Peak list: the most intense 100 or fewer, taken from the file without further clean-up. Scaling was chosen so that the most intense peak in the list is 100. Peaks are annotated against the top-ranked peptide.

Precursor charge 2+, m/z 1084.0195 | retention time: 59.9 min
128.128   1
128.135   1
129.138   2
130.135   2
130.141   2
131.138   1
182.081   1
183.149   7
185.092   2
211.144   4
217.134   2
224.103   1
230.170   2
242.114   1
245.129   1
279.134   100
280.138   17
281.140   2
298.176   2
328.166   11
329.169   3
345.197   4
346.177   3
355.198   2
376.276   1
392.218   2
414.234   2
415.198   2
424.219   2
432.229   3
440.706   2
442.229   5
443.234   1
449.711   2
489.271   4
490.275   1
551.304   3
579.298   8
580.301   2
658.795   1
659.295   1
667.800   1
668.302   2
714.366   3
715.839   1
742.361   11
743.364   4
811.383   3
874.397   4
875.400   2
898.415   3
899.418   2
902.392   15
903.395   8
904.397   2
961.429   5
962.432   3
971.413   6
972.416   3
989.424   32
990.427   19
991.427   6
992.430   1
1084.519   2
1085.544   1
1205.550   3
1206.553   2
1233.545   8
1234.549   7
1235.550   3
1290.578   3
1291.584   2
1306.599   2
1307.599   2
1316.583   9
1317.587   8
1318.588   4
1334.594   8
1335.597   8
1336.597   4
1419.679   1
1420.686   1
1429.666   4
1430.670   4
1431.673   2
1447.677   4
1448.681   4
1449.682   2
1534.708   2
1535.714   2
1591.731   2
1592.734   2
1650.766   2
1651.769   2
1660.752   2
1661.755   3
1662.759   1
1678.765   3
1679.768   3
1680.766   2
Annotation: 279.134 = y2, 989.424 = b6, 990.427 = b6 13C, 280.138 = y2 13C, 902.392 = b5, 328.166 = int. PFT-18, 742.361 = b4, 1316.583 = b9-18, 903.395 = b5 13C, 579.298 = b3, 1335.597 = b9 13C, 1334.594 = b9, 1317.587 = b9-18 13C, 1233.545 = b8, 183.149 = int. PL-28, 1234.549 = b8 13C, 991.427 = b6 13C2, 971.413 = b6-18, 961.429 = a6, 1448.681 = b10 13C, 874.397 = a5, 743.364 = b4 13C, 345.197 = b1, 489.271 = y4, 211.144 = int. PL, 1447.677 = b10, 1430.670 = b10-18 13C, 1429.666 = b10-18, 1318.588 = b9-18 13C2, 1336.597 = b9 13C2, 1679.768 = b13 13C, 714.366 = a4, 346.177 = int. PFT, 1205.550 = a8, 432.229 = b2, 1678.765 = b13, 972.416 = b6-18 13C, 962.432 = a6 13C, 1235.550 = b8 13C2, 551.304 = a3, 1661.755 = b13-18 13C, 329.169 = int. PFT-18 13C, 1206.553 = a8 13C, 875.400 = a5 13C, 580.301 = b3 13C, 1535.714 = b11 13C, 217.134 = int. PF-28, 904.397 = b5 13C2, 1306.599 = a9, 130.135 = tag reporter, 129.138 = tag reporter, 1680.766 = b13 13C2, 130.141 = tag reporter, 298.176 = int. SPL, 1651.769 = a13 13C, 1534.708 = b11, 1660.752 = b13-18, 1592.734 = b12 13C, 281.140 = y2 13C2, 230.170 = cleaved tag, 1431.673 = b10-18 13C2, 392.218 = y3, 185.092 = int. SP, 1307.599 = a9 13C, 1650.766 = a13, 1449.682 = b10 13C2, 355.198 = int. GSPL, 1591.731 = b12, 128.135 = tag reporter, 245.129 = int. PF, 224.103 = int. GSP-18, 182.081 = y1, 490.275 = y4 13C, 131.138 = tag reporter, 992.430 = b6 13C3, 1662.759 = b13-18 13C2, 1420.686 = a10 13C, 242.114 = int. GSP, 128.128 = tag reporter, 1419.679 = a10
ID: (+229.16)-DSFYC(+57.02)SPFTISGSPLPY
Confidence: 99%
Modified residues: a TMT 6/10/11-plex tag on the N-terminus and carbamidomethylation on C5
Chemical formula: C98[13C]4H144N19[15N]O30S
Calculated monoisotopic mass: 2166.0182 Da
Precursor mass error: +2.9 ppm
Share of listed intensity explained: 92%
Bond coverage: 15 of 16
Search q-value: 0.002
Precursor neutral mass: 2166.024 Da
Residues the ladder does not order: P7-F8

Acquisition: Sample source (organism): Mus musculus. Recorded for this sample: strain: NOD; fraction: HiRIEF fraction 01. Proteins were subjected to digestion with trypsin. Instrument: Q Exactive HF, HCD.